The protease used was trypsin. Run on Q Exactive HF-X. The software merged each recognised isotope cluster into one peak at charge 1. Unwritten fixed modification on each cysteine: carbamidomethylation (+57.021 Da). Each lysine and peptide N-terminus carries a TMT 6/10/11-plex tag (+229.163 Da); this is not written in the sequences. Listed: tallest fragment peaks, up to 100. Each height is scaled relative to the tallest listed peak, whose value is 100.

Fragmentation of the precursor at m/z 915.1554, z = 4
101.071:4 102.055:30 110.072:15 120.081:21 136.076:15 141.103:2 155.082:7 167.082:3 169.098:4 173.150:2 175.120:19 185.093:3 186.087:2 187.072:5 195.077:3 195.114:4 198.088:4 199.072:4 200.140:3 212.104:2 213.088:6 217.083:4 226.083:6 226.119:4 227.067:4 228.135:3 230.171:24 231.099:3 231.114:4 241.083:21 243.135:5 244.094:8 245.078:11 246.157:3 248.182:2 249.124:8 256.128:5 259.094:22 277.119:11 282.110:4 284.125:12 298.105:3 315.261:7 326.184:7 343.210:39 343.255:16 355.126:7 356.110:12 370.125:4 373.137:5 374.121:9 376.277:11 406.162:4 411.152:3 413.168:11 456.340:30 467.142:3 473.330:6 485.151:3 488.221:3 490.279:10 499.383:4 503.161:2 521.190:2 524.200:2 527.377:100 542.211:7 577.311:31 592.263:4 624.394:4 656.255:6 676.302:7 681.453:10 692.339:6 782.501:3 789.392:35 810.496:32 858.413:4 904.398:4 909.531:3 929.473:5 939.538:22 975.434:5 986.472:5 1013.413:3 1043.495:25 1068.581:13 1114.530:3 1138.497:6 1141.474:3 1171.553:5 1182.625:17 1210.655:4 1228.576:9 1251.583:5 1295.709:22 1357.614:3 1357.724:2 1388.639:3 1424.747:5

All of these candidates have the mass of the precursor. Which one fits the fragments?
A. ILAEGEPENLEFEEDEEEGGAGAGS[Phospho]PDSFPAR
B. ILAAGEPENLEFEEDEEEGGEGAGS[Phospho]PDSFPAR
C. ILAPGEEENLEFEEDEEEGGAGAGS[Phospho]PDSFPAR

Option C: ILAPGEEENLEFEEDEEEGGAGAGS[Phospho]PDSFPAR. Match counts for b and y ions: 17 for A, 12 for B and 19 for C.

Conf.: near certain
Fragment assignments: 527.377 -> b3; 343.210 -> y3; 789.392 -> y7; 810.496 -> b6; 577.311 -> y5; 102.055 -> imm E; 456.340 -> b2; 1043.495 -> y11-98; 230.171 -> intact tag; 1295.709 -> b10; 939.538 -> b7; 259.094 -> internal EE; 120.081 -> imm F; 241.083 -> internal EE-18; 175.120 -> y1; 1182.625 -> b9; 343.255 -> b1; 1068.581 -> b8; 284.125 -> internal PGE; 356.110 -> internal EED-18; 245.078 -> internal ED; 277.119 -> internal EF; 413.168 -> internal PGEE; 681.453 -> b5; 490.279 -> y4; 374.121 -> internal EED; 1228.576 -> y14-98; 249.124 -> internal EF-28; 244.094 -> internal EN; 355.126 -> internal EEN-18; 315.261 -> a1; 326.184 -> y3-17; 155.082 -> internal PG; 542.211 -> internal PGEEE; 213.088 -> internal PD; 226.083 -> internal EN-18; 656.255 -> internal PGEEEN; 692.339 -> y6; 373.137 -> internal EEN; 243.135 -> internal LE; 986.472 -> y10-98; 187.072 -> internal GE; 1424.747 -> b11; 1171.553 -> y13-98; 217.083 -> internal ED-28; 858.413 -> y8-98; 227.067 -> internal ED-18; 226.119 -> internal APG; 406.162 -> internal EFE; 169.098 -> internal AP; 499.383 -> a3; 231.099 -> internal EE-28; 1114.530 -> y12-98; 1357.614 -> y15-98; 228.135 -> internal NL; 1013.413 -> y9; 185.093 -> internal PD-28; 200.140 -> internal NL-28; 1141.474 -> y11; 246.157 -> y2; 782.501 -> a6; 141.103 -> internal AP-28; 186.087 -> internal GGA; 521.190 -> internal FEED; 503.161 -> internal EEDE